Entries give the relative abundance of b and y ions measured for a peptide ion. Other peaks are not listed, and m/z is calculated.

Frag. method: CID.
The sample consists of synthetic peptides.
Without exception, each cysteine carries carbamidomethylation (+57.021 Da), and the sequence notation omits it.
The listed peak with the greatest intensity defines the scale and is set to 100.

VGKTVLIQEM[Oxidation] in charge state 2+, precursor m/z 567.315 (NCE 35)
166.053:3.0 "y1",
285.192:4.5 "b3",
295.096:10.6 "y2",
356.242:3.0 "b7^2",
386.240:6.1 "b4",
423.154:51.5 "y3",
484.792:4.5 "b9^2",
485.308:25.8 "b5",
489.270:3.0 "y8^2",
517.781:7.6 "y9^2",
536.238:39.4 "y4",
598.392:33.3 "b6",
649.323:24.2 "y5",
711.476:100.0 "b7",
748.391:6.1 "y6",
839.535:21.2 "b8",
849.439:6.1 "y7",
968.578:13.6 "b9"

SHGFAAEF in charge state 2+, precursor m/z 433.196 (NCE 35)
166.086:44.0 "y1",
295.129:7.0 "y2",
350.656:8.0 "b7^2",
366.166:2.0 "y3",
500.225:4.0 "b5",
571.262:22.0 "b6",
700.305:100.0 "b7"

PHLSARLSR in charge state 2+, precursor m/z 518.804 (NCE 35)
175.119:18.9 "y1",
218.121:2.1 "b4^2",
235.119:100.0 "b2",
253.640:3.2 "b5^2",
262.151:6.3 "y2",
301.690:4.2 "y5^2",
331.690:2.1 "b6^2",
345.206:7.4 "y6^2",
348.203:12.6 "b3",
375.235:12.6 "y3",
388.232:8.4 "b7^2",
401.748:21.1 "y7^2",
431.748:12.6 "b8^2",
435.235:6.3 "b4",
470.278:74.8 "y8^2",
506.272:35.8 "b5",
531.336:5.3 "y4",
602.373:11.6 "y5",
662.373:12.6 "b6",
689.405:25.3 "y6",
775.457:5.3 "b7",
802.489:34.7 "y7",
862.489:22.1 "b8",
939.548:2.1 "y8"

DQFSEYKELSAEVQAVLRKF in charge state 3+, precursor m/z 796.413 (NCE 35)
244.093:7.0 "b2",
294.181:3.0 "y2",
367.240:2.0 "y6^2",
391.161:5.0 "b3",
431.269:3.0 "y7^2",
450.282:9.0 "y3",
478.193:2.0 "b4",
480.803:9.0 "y8^2",
545.324:3.0 "y9^2",
563.366:18.0 "y4",
570.764:2.0 "b9^2",
580.843:3.0 "y10^2",
607.236:2.0 "b5",
614.280:3.0 "b10^2",
624.359:9.0 "y11^2",
649.799:4.0 "b11^2",
662.435:26.0 "y5",
680.901:8.0 "y12^2",
714.320:19.0 "b12^2",
733.472:42.0 "y6",
745.422:14.0 "y13^2",
763.854:8.0 "b13^2",
770.299:16.0 "b6",
809.470:15.0 "y14^2",
827.883:2.0 "b14^2",
861.531:42.0 "y7",
863.402:11.0 "b15^2",
891.001:22.0 "y15^2",
898.394:3.0 "b7",
912.936:4.0 "b16^2",
955.523:24.0 "y16^2",
960.599:16.0 "y8",
969.478:2.0 "b17^2",
999.039:93.0 "y17^2",
1027.437:6.0 "b8",
1047.529:30.0 "b18^2",
1072.573:100.0 "y18^2",
1089.641:6.0 "y9",
1111.576:12.0 "b19^2",
1136.602:2.0 "y19^2",
1140.521:10.0 "b9",
1160.679:3.0 "y10",
1227.553:4.0 "b10",
1247.711:4.0 "y11",
1298.590:4.0 "b11",
1360.795:2.0 "y12",
1427.633:8.0 "b12",
1489.837:1.0 "y13",
1526.701:3.0 "b13"

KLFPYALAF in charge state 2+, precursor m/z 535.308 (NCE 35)
166.086:32.0 "y1",
237.123:39.0 "y2",
242.186:5.0 "b2",
350.207:8.0 "y3",
389.255:47.0 "b3",
417.250:16.0 "b7^2",
421.245:4.0 "y4",
452.768:89.0 "b8^2",
486.307:2.0 "b4",
584.308:2.0 "y5",
649.371:7.0 "b5",
681.361:51.0 "y6",
720.408:20.0 "b6",
828.429:10.0 "y7",
833.492:80.0 "b7",
904.529:100.0 "b8"

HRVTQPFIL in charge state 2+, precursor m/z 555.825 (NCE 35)
245.186:4.0 "y2",
360.201:2.0 "b6^2",
433.735:41.0 "b7^2",
489.307:14.0 "y4",
490.277:100.0 "b8^2",
494.283:2.0 "b4",
622.342:19.0 "b5",
866.463:7.0 "b7"

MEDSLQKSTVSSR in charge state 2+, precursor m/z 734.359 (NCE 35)
261.090:5.0 "b2",
262.151:3.0 "y2",
349.183:16.0 "y3",
376.117:8.0 "b3",
382.717:1.0 "y7^2",
446.746:2.0 "y8^2",
448.251:9.0 "y4",
463.149:7.0 "b4",
503.288:6.0 "y9^2",
510.737:1.0 "b9^2",
546.804:72.0 "y10^2",
549.299:29.0 "y5",
560.271:1.0 "b10^2",
576.233:10.0 "b5",
603.787:1.0 "b11^2",
604.318:80.0 "y11^2",
636.331:100.0 "y6",
668.839:18.0 "y12^2",
704.292:14.0 "b6",
764.426:72.0 "y7",
832.387:8.0 "b7",
892.485:68.0 "y8",
919.419:9.0 "b8",
1005.569:15.0 "y9",
1020.467:4.0 "b9",
1092.601:10.0 "y10",
1119.535:9.0 "b10",
1206.567:2.0 "b11",
1207.628:18.0 "y11",
1293.599:2.0 "b12",
1336.670:2.0 "y12"

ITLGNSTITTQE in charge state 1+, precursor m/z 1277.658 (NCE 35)
377.167:2.0 "y3",
478.214:10.0 "y4",
499.287:6.0 "b5",
586.320:12.0 "b6",
591.298:9.0 "y5",
687.367:20.0 "b7",
692.346:10.0 "y6",
779.378:13.0 "y7",
800.451:52.0 "b8",
893.421:7.0 "y8",
901.499:25.0 "b9",
950.443:28.0 "y9",
1002.547:25.0 "b10",
1063.527:48.0 "y10",
1130.605:100.0 "b11",
1164.574:4.0 "y11"

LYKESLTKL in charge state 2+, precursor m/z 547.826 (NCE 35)
260.197:19.0 "y2",
277.155:16.0 "b2",
311.166:2.0 "b5^2",
345.705:1.0 "y6^2",
361.245:10.0 "y3",
405.250:6.0 "b3",
409.753:55.0 "y7^2",
418.232:2.0 "b7^2",
474.329:8.0 "y4",
482.279:79.0 "b8^2",
491.284:100.0 "y8^2",
534.292:18.0 "b4",
561.361:23.0 "y5",
621.324:6.0 "b5",
690.403:50.0 "y6",
734.408:18.0 "b6",
818.498:88.0 "y7",
835.456:48.0 "b7",
963.551:13.0 "b8",
981.562:11.0 "y8"

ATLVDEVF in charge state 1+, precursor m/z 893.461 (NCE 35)
385.245:3.0 "b4",
500.271:7.0 "b5",
509.224:2.0 "y4",
608.293:4.0 "y5",
629.314:25.0 "b6",
721.377:4.0 "y6",
728.383:100.0 "b7"